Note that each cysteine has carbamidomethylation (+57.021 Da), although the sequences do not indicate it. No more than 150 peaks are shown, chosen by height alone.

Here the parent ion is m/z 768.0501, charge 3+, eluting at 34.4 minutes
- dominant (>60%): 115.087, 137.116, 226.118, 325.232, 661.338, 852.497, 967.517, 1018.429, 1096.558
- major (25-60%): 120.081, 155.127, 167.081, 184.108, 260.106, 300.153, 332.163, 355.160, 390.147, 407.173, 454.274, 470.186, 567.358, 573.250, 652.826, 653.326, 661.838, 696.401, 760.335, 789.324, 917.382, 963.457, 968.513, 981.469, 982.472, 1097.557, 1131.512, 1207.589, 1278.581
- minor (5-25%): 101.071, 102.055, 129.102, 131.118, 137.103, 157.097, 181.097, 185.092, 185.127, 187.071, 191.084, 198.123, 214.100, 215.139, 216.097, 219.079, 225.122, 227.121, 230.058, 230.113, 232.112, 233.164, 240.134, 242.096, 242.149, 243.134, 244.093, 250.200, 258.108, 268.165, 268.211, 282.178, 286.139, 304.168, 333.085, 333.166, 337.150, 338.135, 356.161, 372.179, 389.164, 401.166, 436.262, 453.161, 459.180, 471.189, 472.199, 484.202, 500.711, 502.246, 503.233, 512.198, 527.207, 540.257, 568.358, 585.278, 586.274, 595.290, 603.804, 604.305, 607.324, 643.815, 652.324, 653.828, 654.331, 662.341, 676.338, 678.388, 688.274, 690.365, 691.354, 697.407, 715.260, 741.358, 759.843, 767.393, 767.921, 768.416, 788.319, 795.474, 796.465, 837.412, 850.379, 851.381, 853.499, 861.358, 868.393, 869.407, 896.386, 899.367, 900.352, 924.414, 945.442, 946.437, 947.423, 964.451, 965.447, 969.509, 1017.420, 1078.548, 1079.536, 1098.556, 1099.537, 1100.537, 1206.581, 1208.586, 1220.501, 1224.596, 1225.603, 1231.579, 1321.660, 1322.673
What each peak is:
101.071 Q immonium
102.055 E immonium
137.116 y1-H2O
155.127 y1
250.200 b2
268.211 y2
286.139 int(GVE)
300.153 int(LEG)
304.168 b5 2+
325.232 y3
337.150 int(PQE-H2O)
355.160 int(PQE)
356.161 int(PQE) isotope
401.166 int(EDGV)
436.262 y4-H2O
454.274 y4
459.180 int(NENT)
470.186 int(PQED)
471.189 int(PQED) isotope
527.207 int(PQEDG)
567.358 y5
568.358 y5 isotope
607.324 b5
652.826 y12-NH3 2+
653.326 y12-NH3 2+ isotope
653.828 y12-NH3 2+ 2nd isotope
654.331 y12-NH3 2+ 3rd isotope
661.338 y12 2+
661.838 y12 2+ isotope
662.341 y12 2+ 2nd isotope
678.388 y6-H2O
690.365 b6-H2O
691.354 b6-NH3
696.401 y6
697.407 y6 isotope
795.474 y7
837.412 b7
852.497 y8
853.499 y8 isotope
868.393 b16 2+
963.457 b9-H2O
967.517 y9
968.513 y9 isotope
969.509 y9 2nd isotope
981.469 b9
982.472 b9 isotope
1078.548 y10-H2O
1079.536 y10-NH3
1096.558 y10
1097.557 y10 isotope
1098.556 y10 2nd isotope
1206.581 b11
1207.589 y11-NH3
1208.586 y11-NH3 isotope
1321.660 y12
1322.673 y12 isotope
Interpretation: IK[Label:13C(6)15N(2)]NENTEGSPQEDGVELEGLK[Label:13C(6)15N(2)]
P(correct): 99%
Molecular formula: C83[13C]12H156N22[15N]4O39
Mass error: -1.0 ppm
Explained intensity: 48%
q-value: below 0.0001
Source protein: DNA topoisomerase 2-alpha (TOP2A, P11388)
Position in protein: 1239-1259
Order taken from the database: I1-K2, N3-N5, T6-E7, G8-S9, P10-Q11

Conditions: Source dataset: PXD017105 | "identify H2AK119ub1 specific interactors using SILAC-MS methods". Sample: Homo sapiens. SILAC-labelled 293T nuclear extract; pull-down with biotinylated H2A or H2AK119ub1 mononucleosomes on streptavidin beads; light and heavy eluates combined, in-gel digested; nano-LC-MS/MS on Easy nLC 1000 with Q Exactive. Proteins were cut into peptides with trypsin. Instrument: Q Exactive (fragmentation by HCD).